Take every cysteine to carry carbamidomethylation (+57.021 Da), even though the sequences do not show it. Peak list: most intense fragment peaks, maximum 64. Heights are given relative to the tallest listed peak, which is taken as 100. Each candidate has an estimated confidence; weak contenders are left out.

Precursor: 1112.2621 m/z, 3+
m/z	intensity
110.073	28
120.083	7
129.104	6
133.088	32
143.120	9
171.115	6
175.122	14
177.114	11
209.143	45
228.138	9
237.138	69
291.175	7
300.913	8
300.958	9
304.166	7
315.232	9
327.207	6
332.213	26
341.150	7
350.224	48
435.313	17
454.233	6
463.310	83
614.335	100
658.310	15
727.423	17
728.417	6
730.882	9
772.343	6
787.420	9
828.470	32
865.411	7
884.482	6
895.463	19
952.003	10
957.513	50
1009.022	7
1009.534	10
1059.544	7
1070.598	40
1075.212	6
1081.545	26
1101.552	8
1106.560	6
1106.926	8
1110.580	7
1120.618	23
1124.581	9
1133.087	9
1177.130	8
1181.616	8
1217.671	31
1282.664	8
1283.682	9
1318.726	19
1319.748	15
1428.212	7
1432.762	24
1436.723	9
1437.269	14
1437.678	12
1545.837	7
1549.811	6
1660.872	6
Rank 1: HVLIPTKTDDPQDLTDLNTFIETLPNVER
Confidence in the match: secure
Close rivals: none
Theoretical neutral mass: 3333.7093 Da; Precursor error: +16.5 ppm; Protein: Pyruvate formate-lyase-activating enzyme (pflA, A0A1D2L398); Location: 174-202; Taxon: Brochothrix thermosphacta; Precursor neutral mass: 3333.764 Da; Order not fixed by the main ion series: H1-V2, P5-D10, Q12-D13, P25-V27
Assigned peaks:
  110.07 H immonium
  120.08 F immonium
  175.12 y1
  209.14 a2
  228.14 internal LN
  237.14 b2
  304.17 y2
  327.21 internal PTK
  332.21 b3-H2O
  341.15 internal DPQ
  350.22 b3
  435.31 a4
  454.23 internal PQDL
  463.31 b4
  614.34 y5
  658.31 internal PTKTDD
  727.42 y6
  730.88 b13 2+
  787.42 b14 2+
  828.47 y7
  895.46 b16 2+
  952.00 b17 2+
  957.51 y8
  1009.02 b18 2+
  1059.54 b19 2+
  1070.60 y9
  1120.62 b10
  1124.58 b20-NH3 2+
  1133.09 b20 2+
  1217.67 b11
  1318.73 y11
  1428.21 y25-NH3 2+
  1432.76 y12
  1436.72 y25 2+
  1545.84 y13
  1549.81 y27 2+
  1660.87 y14

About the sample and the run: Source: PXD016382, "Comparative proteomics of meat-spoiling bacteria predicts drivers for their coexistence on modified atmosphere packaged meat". Sample conditions: material: bacterial cells; medium: meat simulation medium; time: exponential growth phase. The proteins were cleaved with trypsin. Instrument used: Q Exactive HF-X. Fragmentation used: HCD.